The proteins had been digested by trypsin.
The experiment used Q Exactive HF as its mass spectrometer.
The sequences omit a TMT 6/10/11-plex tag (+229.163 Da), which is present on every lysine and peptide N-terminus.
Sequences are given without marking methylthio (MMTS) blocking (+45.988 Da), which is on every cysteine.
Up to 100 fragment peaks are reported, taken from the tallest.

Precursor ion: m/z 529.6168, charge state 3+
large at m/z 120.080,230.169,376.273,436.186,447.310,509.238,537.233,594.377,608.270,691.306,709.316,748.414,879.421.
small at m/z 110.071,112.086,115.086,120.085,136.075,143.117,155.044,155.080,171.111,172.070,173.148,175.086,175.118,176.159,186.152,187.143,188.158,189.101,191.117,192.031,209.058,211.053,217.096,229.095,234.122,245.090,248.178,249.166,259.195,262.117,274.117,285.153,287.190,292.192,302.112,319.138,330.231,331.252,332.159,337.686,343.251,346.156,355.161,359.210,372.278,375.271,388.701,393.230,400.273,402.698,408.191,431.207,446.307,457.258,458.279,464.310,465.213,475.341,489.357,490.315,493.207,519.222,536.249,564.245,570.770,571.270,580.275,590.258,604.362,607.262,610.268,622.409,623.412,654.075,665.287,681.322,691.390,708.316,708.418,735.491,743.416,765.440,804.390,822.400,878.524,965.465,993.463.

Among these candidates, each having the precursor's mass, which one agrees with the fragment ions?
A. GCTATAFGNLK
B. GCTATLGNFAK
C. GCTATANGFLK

Selected: B, GCTATLGNFAK. b and y ions matched: 8 for A, 14 for B and 8 for C.

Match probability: 0.99
Annotated peaks:
120.080	F immonium
143.117	internal-LG-CO
171.111	internal-LG
172.070	internal-GN
230.169	intact tag
234.122	internal-NF-CO
259.195	a1
262.117	internal-NF
285.153	internal-LGN
287.190	b1
319.138	internal-GNF
376.273	y1
408.191	a2
436.186	b2
447.310	y2
509.238	a3
519.222	b3-H2O
537.233	b3
580.275	a4
590.258	b4-H2O
594.377	y3
608.270	b4
681.322	a5
691.306	b5-H2O
691.390	y4-NH3
708.418	y4
709.316	b5
748.414	y5-NH3
765.440	y5
804.390	b6-H2O
822.400	b6
878.524	y6
879.421	b7
965.465	a8
993.463	b8